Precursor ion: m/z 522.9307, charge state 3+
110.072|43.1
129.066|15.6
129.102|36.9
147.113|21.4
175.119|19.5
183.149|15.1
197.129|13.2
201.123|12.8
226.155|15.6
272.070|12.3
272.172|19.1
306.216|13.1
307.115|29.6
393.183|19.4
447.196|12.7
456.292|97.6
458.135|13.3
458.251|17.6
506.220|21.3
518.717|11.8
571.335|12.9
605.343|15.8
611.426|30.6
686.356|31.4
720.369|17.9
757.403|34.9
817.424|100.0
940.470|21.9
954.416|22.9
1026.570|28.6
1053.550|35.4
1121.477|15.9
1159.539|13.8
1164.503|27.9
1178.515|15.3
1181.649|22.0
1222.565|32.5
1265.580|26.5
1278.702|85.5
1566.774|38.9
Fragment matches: 110.072 is imm H, 175.119 is y1, 456.292 is y4, 686.356 is int PKISEM, 940.470 is y8, 1053.550 is y9, 1181.649 is y10, 1278.702 is y11, 1566.774 is prec
Sequence: [Acetyl]-MDPKISEMHPALR
Estimated confidence: confident, 99%
Mods: acetylation on the N-terminus
Monoisotopic mass: 1565.7694 Da
Error: +0.5 ppm
Bonds covered: 6 of 12
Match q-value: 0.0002
Residues whose order the peaks leave open: M1-D2, S6-H9, P10-L12

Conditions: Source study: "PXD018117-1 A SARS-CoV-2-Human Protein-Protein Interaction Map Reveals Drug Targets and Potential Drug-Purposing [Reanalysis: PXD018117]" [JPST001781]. Digestion protease: trypsin. The measurements were made on Q Exactive Plus.